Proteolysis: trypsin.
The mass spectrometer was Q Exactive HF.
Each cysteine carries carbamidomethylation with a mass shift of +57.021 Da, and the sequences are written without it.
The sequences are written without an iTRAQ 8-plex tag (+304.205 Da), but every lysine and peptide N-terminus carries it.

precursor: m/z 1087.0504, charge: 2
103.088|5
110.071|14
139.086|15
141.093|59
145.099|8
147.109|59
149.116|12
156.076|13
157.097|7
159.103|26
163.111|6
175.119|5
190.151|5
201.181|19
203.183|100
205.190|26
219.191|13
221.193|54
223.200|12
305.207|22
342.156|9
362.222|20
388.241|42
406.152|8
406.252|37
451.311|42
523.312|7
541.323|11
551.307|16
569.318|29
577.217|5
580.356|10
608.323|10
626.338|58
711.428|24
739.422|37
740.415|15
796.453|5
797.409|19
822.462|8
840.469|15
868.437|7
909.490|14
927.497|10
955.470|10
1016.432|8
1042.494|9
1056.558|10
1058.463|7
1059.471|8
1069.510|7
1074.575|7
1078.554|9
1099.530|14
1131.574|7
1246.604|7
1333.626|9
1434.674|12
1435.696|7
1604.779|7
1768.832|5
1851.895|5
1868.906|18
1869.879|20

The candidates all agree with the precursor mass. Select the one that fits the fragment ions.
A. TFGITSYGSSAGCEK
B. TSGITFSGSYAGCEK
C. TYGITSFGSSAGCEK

Candidate C: TYGITSFGSSAGCEK. The counts of b and y ions that match are 8 for A, 4 for B and 17 for C.

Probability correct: 99%
Assignments: b1 at 406.252; y1 at 451.311; a2 at 541.323; b2-H2O at 551.307; b2 at 569.318; y2 at 580.356; b3-H2O at 608.323; b3 at 626.338; a4 at 711.428; b4 at 739.422; y4 at 797.409; b5-H2O at 822.462; b5 at 840.469; y5 at 868.437; b6-H2O at 909.490; b6 at 927.497; y6 at 955.470; y7 at 1042.494; b7-H2O at 1056.558; b7 at 1074.575; precursor-NH3++ at 1078.554; y8 at 1099.530; b8 at 1131.574; y9 at 1246.604; y10 at 1333.626; y11 at 1434.674; y13 at 1604.779